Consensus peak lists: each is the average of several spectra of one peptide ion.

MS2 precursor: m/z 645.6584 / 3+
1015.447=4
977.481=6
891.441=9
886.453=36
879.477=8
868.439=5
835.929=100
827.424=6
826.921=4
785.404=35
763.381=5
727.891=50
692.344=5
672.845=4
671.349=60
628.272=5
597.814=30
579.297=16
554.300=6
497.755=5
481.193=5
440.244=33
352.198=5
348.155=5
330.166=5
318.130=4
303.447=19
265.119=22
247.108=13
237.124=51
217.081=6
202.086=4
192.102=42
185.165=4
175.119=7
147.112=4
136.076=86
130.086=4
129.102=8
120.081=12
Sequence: YTTDLFSLDVAYNRTR
Certainty: 0.99
Modified residues: none; Calculated monoisotopic mass: 1933.9534 Da; Stretches of unproven order: V10-T15
Fragment matches: y1 175.119, y7 879.477, y7²⁺ 440.244, y8²⁺ 497.755, y9²⁺ 554.300, y10²⁺ 597.814, y11²⁺ 671.349, y12²⁺ 727.891, y13²⁺ 785.404, y14²⁺ 835.929, y15²⁺ 886.453, b2 265.119, b4 481.193, y5-NH3 692.344, y6-NH3 763.381, y8-NH3 977.481, y14-H2O²⁺ 826.921, b2-H2O 247.108, b3-H2O 348.155, a2 237.124, int TD 217.081, int TTD 318.130, int TDL 330.166, imm F 120.081, imm Y 136.076, y14-H2O²⁺ isotope 827.424

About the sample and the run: Sample species: Escherichia coli. Fragment ions were generated by HCD.